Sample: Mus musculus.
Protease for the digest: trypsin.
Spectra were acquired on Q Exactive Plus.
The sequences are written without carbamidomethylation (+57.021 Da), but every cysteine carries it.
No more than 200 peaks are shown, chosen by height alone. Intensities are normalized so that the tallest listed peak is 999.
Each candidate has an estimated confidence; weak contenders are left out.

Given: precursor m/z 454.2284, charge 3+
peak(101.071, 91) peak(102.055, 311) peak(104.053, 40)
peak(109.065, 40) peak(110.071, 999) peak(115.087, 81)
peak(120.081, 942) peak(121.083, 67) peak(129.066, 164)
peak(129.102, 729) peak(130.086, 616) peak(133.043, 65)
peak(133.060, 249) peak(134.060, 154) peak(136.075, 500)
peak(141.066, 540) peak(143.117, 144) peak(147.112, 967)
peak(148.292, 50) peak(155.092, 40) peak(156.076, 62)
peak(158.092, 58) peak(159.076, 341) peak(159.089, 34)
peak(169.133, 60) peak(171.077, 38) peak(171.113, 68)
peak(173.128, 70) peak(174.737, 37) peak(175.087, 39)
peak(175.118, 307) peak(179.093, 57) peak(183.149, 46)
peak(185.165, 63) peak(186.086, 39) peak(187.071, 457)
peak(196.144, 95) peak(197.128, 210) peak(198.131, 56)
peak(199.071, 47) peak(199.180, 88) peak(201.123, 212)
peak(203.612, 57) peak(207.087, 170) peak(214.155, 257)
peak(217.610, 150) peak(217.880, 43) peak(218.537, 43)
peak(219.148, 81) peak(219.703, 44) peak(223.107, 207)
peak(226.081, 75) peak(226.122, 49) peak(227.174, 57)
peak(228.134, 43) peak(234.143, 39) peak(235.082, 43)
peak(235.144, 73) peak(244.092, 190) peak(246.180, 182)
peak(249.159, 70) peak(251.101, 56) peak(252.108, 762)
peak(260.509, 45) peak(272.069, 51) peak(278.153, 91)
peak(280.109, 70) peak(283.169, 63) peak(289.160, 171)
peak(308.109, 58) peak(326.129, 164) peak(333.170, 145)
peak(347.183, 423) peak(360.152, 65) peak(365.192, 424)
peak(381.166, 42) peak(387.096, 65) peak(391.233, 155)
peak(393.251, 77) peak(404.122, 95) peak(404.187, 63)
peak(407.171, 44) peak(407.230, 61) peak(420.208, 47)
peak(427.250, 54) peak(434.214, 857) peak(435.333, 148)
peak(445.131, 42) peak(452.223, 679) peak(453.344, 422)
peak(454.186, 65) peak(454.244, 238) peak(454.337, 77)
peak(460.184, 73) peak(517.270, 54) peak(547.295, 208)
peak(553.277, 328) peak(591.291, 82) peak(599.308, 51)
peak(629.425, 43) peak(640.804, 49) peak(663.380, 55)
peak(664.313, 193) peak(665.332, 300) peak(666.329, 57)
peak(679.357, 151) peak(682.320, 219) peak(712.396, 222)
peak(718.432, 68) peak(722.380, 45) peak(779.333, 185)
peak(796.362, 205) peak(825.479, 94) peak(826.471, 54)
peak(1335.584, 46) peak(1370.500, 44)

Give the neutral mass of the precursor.
By the relation M = (m/z − 1.00728) × 3, M is 1359.663 Da.

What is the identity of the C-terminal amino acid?
K = lysine.

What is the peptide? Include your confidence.
HNLSLNECFVK (0.99)

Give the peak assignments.
102.06  imm. E
110.07  imm. H
120.08  imm. F
121.08  imm. F isotope
129.10  y1-H2O
130.09  y1-NH3
133.04  imm. C(cam)
147.11  y1
173.13  int LS-CO
197.13  y3 2+
201.12  int LS
217.61  b4-H2O 2+
226.08  int NE-H2O
228.13  int NL
235.08  b2-NH3
244.09  int NE
246.18  y2
252.11  b2
347.18  b3-H2O
365.19  b3
393.25  y3
404.12  int NEC
407.17  int CFV
434.21  b4-H2O
452.22  b4
547.30  b5-H2O
553.28  y4
664.31  y5-H2O
682.32  y5
779.33  y6-NH3
796.36  y6

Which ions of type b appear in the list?
b2, b3 and b4.

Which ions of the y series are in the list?
y1, y2, y3, y4, y5 and y6.

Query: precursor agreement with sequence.
Error +2.1 ppm vs. calculated m/z 454.2274.

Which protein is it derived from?
Forkhead box protein L1 (Foxl1, Q64731), residues 99 to 109; it is shared, with other genes numbering 3.